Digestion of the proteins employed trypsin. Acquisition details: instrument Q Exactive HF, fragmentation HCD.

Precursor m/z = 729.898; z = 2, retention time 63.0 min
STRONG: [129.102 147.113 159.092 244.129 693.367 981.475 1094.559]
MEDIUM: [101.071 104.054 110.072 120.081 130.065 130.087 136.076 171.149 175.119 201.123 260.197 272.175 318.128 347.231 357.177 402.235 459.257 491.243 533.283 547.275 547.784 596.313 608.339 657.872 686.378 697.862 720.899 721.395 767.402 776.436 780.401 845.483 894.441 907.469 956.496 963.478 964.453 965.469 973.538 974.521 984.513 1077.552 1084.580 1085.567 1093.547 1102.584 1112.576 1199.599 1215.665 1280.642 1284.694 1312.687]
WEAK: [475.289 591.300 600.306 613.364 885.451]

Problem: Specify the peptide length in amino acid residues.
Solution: Its length is 13 residues.

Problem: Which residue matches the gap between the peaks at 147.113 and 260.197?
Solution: Observed 113.084, residue mass 113.084, matched to leucine or isoleucine (L/I).

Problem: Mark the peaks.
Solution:
* 147.113 = y1 +K
* 260.197 = y2 +L
* 347.231 = y3 +S
* 475.289 = y4 +Q
* 845.483 = y7 +DRV
* 973.538 = y8 +Q
* 1102.584 = y9 +E
* 1215.665 = y10 +L
* 608.339 = y10^2
* 657.872 = y11^2 +V
* 686.378 = y12^2 +G
* 244.129 = b3 +SGV
* 885.451 = b8
* 984.513 = b9 +V
* 1112.576 = b10 +Q
* 1199.599 = b11 +S
* 600.306 = b11^2
* 1312.687 = b12 +L
* 129.102 = y1-18
* 130.087 = y1-17
* 1084.580 = y9-18
* 1085.567 = y9-17
* 1094.559 = b10-18
* 547.784 = b10-18^2
* 591.300 = b11-18^2
* 1284.694 = a12
* 720.899 = parent-18^2
* 721.395 = parent-17^2
* 101.071 = imm. Q

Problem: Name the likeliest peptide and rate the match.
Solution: SGVLEQDRVQSLK (0.99)

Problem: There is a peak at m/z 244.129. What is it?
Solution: m/z 244.129: b3, the first 3 residues (SGV), charge 1+.

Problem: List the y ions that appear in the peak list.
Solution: y1, y2, y3, y4, y7, y8, y9, y10, y11 and y12.

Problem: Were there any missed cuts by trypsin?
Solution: 1 (after R8).